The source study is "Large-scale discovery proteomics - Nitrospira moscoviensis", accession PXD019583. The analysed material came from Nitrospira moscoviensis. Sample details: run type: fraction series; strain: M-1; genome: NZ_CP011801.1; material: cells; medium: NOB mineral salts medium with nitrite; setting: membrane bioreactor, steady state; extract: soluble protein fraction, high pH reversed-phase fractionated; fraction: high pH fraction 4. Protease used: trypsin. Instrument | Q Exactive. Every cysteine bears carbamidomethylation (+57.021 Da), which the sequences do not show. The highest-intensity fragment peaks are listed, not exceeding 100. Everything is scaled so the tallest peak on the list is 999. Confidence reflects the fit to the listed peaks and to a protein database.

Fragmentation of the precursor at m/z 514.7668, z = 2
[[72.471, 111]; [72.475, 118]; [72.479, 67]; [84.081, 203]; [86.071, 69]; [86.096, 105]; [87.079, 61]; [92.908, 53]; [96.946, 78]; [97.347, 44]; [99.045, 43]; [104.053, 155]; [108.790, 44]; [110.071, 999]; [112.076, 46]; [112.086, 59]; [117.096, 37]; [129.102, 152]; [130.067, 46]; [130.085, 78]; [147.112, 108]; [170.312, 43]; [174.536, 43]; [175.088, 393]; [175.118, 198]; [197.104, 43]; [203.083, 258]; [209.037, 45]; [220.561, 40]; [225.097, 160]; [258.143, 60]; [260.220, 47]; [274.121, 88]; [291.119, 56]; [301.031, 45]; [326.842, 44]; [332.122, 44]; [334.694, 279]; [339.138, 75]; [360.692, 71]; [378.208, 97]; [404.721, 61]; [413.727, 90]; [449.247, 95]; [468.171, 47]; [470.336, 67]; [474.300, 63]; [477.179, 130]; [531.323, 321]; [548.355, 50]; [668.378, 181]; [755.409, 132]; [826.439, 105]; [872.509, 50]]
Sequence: MAASHGLSVR
Confidence: very strong, 99%
Close rivals: none found
Molecular formula: C42H73N15O13S | Precursor error: -4.1 ppm | Bonds covered: 7 of 9 | Precursor neutral mass: 1027.519 Da | Stretches of unproven order: L7-V9
Identified fragments:
y1	175.118
y4	474.300
y5	531.323
y6	668.378
y6^2	334.694
y7	755.409
y7^2	378.208
y8	826.439
y8^2	413.727
y9^2	449.247
b2	203.083
b3	274.121
y8-H2O^2	404.721
a2	175.088
internal-SH-CO	197.104
internal-SH	225.097
internal-GLS	258.143
imm(L/I)	86.096
imm(M)	104.053
imm(H)	110.071
imm(R-NH3)	112.086